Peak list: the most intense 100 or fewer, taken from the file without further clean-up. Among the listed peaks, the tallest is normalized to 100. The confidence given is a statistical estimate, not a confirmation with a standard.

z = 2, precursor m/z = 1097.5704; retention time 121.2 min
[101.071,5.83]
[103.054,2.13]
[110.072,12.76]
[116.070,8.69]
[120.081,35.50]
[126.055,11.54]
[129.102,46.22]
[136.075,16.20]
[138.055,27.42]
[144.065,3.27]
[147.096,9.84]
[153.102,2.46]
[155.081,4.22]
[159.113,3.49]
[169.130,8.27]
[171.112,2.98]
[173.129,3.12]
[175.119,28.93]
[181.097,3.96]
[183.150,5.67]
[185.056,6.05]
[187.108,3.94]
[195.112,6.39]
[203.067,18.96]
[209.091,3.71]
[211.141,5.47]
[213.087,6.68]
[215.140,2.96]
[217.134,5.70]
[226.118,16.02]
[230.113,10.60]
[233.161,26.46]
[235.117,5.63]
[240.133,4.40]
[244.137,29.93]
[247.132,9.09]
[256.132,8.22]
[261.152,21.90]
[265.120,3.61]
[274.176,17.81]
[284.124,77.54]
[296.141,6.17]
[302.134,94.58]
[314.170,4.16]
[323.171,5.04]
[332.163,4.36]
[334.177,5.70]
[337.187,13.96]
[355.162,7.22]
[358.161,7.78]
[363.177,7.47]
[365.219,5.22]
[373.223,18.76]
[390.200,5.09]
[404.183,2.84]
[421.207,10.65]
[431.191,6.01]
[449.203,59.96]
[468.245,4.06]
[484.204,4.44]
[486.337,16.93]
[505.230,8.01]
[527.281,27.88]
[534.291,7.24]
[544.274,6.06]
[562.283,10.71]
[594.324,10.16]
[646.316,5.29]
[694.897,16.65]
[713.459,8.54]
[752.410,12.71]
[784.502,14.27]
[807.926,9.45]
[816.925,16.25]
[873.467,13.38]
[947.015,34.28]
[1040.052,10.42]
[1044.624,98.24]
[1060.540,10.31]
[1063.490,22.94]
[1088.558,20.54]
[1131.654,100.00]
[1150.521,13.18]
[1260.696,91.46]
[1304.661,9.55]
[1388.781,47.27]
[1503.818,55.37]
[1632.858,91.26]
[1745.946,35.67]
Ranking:
#1 DSVFIEDKESPYANILVVR - almost certain, 99%
Elemental formula: C99H156N24O32
Explained intensity: 70%
Cleavages seen: 14 of 18
Observed mass: 2193.126 Da
Explained peaks:
- imm F, 120.081
- imm Y, 136.075
- int SV-CO, 159.113
- y1+, 175.119
- b2-H2O+, 185.056
- int SV, 187.108
- b2+, 203.067
- b3-H2O+, 284.124
- b3+, 302.134
- int PYA, 332.163
- int SVF, 334.177
- int IED, 358.161
- int FIE, 390.200
- a4+, 421.207
- b4-H2O+, 431.191
- b4+, 449.203
- y4+, 486.337
- int FIED, 505.230
- a5+, 534.291
- b5-H2O+, 544.274
- b5+, 562.283
- y12++, 694.897
- y6+, 713.459
- y13++, 752.410
- y7+, 784.502
- y14-H2O++, 807.926
- y14++, 816.925
- y15++, 873.467
- y16++, 947.015
- y18++, 1040.052
- y9+, 1044.624
- b9+, 1063.490
- parent-H2O++, 1088.558
- y10+, 1131.654
- b10+, 1150.521
- y11+, 1260.696
- y12+, 1388.781
- y13+, 1503.818
- y14+, 1632.858
- y15+, 1745.946

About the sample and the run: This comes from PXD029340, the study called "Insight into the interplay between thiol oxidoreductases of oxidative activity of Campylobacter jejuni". The sample material stems from Campylobacter jejuni subsp. jejuni 81116. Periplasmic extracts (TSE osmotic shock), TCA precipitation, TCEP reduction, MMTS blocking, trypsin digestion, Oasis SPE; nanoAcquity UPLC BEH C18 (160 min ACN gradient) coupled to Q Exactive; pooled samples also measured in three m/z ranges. Conditions of this sample: strain: 81116; genome: CP000814; material: cells; extract: periplasmic proteins (osmotic shock, TCA precipitation); medium: BHI with 5% fetal bovine serum; time: 16-18 h; setting: microaerobic, 37 °C. Proteolytic enzyme: trypsin. Instrument used: Q Exactive.